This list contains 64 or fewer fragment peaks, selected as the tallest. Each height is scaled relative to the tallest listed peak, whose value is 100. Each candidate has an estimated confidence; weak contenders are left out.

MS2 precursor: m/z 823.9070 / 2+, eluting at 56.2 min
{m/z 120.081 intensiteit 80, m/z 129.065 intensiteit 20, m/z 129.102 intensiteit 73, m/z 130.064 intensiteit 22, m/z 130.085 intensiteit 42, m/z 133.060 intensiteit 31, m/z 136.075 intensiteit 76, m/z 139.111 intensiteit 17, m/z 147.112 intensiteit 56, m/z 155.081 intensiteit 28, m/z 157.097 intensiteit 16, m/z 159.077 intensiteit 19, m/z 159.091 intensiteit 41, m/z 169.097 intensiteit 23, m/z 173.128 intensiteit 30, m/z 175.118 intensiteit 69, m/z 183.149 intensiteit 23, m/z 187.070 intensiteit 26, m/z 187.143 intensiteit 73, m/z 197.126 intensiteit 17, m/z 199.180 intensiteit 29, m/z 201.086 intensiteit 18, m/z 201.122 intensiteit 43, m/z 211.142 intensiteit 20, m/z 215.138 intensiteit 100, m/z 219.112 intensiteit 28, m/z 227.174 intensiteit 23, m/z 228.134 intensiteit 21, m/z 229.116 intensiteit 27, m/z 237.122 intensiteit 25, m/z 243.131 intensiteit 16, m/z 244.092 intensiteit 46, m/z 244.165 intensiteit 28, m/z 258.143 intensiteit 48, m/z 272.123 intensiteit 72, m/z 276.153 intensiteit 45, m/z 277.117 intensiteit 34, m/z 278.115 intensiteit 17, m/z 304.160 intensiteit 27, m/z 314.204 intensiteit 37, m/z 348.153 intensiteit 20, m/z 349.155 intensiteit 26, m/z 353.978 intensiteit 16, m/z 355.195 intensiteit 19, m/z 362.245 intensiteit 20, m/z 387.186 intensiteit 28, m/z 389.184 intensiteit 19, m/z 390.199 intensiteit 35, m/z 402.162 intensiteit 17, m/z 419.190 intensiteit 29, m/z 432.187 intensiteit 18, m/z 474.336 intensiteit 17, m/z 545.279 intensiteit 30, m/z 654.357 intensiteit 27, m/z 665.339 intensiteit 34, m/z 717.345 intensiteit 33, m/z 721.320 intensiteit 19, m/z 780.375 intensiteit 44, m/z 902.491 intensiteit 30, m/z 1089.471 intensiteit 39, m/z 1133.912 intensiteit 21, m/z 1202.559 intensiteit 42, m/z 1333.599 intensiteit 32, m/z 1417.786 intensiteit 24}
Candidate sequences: {"TLVMLDEQGEQLDR": 0.90}
Modifications: none | Elemental formula: C68H115N19O26S | Calculated monoisotopic mass: 1645.7981 Da | Observed mass: 1645.799 Da
Ion assignments:
ion	m/z
y1+	175.12
a2+	187.14
b2-H2O+	197.13
b2+	215.14
b3+	314.20
y6+	717.35
y9+	1089.47
y10+	1202.56
y11+	1333.60

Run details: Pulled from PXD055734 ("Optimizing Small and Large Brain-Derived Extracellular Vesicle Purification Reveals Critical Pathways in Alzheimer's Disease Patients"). Species sampled: Homo sapiens. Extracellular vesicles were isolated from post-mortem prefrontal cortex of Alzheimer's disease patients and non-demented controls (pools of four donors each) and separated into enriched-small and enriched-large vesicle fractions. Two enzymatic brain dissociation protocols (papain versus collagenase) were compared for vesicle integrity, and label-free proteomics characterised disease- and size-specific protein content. Conditions of this sample: material: brain-derived extracellular vesicles (prefrontal cortex, post-mortem); clinical group: Alzheimer's disease; extract: enriched-large extracellular vesicles; brain dissociation enzyme: collagenase. Proteolysis was carried out with trypsin. Acquisition details: instrument Q Exactive, fragmentation HCD.